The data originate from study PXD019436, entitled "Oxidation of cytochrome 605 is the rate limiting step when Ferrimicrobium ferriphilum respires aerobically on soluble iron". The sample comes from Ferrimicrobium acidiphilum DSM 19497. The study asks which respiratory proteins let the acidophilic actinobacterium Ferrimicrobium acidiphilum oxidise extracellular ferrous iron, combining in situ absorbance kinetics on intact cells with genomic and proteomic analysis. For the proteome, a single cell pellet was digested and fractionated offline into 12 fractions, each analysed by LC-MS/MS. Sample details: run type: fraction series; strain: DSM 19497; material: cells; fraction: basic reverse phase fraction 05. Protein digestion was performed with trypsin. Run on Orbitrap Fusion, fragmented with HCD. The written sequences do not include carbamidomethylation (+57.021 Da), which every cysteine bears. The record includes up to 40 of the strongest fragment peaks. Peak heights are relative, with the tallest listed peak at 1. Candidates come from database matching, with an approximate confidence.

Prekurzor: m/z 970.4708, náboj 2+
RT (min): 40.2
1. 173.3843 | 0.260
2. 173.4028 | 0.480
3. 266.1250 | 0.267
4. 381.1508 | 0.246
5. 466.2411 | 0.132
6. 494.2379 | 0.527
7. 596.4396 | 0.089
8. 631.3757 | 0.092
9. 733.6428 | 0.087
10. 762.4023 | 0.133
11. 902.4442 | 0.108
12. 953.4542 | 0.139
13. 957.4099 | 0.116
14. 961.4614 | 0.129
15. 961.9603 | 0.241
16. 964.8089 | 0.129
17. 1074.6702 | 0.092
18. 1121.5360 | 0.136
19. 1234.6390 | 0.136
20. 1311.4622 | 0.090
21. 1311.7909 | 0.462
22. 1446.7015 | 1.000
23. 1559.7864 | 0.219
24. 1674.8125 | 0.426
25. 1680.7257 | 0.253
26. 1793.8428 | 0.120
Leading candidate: HQDLPN(deam)LETEMLEEIK (0.95)
Mods: deamidation on N6 | Formula: C83H134N20O31S | Monoisotopic mass: 1938.9245 Da | Matched intensity: 66% | Bonds covered: 9 of 15 | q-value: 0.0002 | Organism: Ferrimicrobium acidiphilum | Order not shown by the fragments: H1-Q2, P5-N6, E8-E10, L12-E14
Peak assignments:
y12: 1446.70
b4: 494.24
y14: 1674.81
b2: 266.13
b14: 1680.73
b3: 381.15
precursor-NH3++: 961.96
y13: 1559.79
y10: 1234.64
y9: 1121.54
y6: 762.40
a4: 466.24
precursor-H2O++: 961.46
b15: 1793.84
y5: 631.38